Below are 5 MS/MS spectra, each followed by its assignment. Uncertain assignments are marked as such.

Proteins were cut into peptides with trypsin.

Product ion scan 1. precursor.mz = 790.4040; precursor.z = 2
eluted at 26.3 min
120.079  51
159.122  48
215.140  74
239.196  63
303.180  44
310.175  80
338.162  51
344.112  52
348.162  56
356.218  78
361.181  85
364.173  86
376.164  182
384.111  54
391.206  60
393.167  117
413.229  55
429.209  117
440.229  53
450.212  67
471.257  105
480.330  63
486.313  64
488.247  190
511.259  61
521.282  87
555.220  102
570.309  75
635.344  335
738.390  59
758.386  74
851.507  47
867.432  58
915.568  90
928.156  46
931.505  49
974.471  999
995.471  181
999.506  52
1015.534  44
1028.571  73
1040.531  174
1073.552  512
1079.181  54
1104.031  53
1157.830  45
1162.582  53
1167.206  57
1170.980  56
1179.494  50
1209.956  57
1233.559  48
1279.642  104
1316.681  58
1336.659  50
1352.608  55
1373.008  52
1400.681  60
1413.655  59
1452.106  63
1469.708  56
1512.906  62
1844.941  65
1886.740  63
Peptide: TSFGIVPIENSTTGR at M+1
Conf.: fairly confident
Formula: C68H111N19O24; Observed mass: 1578.793 Da (M+1 peak)
Interpreted peaks: imm. F = 120.08, b4 = 393.17, b5-H2O = 488.25, y5 = 521.28, y9 = 974.47, b10-H2O = 1040.53, y10 = 1073.55

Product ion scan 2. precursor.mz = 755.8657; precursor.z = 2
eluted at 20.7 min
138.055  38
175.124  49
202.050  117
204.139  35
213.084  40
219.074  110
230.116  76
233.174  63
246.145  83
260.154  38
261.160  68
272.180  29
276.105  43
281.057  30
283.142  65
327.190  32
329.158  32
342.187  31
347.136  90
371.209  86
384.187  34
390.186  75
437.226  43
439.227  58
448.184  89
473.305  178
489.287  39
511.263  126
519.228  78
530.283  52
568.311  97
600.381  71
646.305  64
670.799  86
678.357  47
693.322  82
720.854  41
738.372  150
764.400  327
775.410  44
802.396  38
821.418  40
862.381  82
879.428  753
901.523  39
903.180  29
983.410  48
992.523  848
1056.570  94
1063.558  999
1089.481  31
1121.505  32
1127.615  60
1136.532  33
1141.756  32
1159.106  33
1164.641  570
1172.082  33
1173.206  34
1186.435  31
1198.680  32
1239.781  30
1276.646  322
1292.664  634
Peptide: AM[Oxidation]QTALD[Methyl]NYNIAR
Conf.: doubtful
Runners-up: AM[Oxidation]QTALDNYNIAR[Methyl], doubtful
The doubt is over which residue is modified.
Observed mass: 1509.717 Da
Interpreted peaks (top candidate): y1 = 175.12, b2 = 219.07, internal-QT = 230.12, internal-M[Oxidation]Q = 276.11, b3-CH4SO = 283.14, b3 = 347.14, b4-CH4SO = 384.19, b4 = 448.18, b5 = 519.23, b6-CH4SO = 568.31, y7-NH3 = 862.38, y7 = 879.43, y8 = 992.52, y9 = 1063.56, y10 = 1164.64, y11 = 1292.66

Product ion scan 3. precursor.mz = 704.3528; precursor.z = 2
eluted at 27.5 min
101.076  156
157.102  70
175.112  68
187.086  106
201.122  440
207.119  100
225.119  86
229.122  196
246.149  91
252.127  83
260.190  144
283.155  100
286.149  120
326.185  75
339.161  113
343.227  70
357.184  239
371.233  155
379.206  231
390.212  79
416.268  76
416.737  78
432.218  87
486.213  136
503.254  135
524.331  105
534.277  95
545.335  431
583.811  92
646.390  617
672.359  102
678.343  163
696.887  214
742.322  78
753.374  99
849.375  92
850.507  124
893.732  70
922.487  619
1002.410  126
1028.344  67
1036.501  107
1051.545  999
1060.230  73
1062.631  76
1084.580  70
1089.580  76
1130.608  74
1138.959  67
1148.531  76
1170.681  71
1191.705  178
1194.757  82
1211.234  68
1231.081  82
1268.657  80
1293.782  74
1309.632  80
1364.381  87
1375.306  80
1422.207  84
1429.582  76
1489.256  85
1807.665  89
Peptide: no confident match
Observed mass: 1406.691 Da

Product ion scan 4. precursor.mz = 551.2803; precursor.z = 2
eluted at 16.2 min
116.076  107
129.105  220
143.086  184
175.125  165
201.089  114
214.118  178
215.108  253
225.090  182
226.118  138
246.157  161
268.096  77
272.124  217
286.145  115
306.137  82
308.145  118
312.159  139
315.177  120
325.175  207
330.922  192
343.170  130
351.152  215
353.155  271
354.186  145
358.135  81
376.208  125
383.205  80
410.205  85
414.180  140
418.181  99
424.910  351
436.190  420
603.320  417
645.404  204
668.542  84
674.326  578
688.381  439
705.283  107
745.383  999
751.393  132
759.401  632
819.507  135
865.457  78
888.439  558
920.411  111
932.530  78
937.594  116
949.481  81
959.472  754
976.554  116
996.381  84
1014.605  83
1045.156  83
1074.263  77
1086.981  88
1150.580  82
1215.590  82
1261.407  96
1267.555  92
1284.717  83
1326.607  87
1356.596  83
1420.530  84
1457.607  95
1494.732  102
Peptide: AAAE[Methyl]AAVEEAR
Conf.: leaning
Observed mass: 1100.546 Da
Interpreted peaks: b2 = 143.09, y1 = 175.13, b3 = 214.12, y2 = 246.16, b5-H2O = 410.21, y5 = 603.32, y6 = 674.33, y7 = 745.38, y8 = 888.44, y9 = 959.47

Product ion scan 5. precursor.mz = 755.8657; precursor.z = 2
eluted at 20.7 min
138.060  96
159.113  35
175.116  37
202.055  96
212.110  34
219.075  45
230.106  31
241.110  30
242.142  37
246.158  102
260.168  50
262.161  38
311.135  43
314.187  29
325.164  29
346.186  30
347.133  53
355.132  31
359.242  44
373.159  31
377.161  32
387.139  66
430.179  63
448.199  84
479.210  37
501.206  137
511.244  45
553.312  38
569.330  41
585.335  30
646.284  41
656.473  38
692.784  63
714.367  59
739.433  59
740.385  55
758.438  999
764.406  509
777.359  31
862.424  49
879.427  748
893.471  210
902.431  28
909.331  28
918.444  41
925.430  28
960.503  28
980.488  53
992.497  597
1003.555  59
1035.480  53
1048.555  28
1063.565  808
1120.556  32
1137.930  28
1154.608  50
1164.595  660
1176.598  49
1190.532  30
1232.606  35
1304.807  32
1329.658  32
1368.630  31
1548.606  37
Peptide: unassigned
Observed mass: 1509.717 Da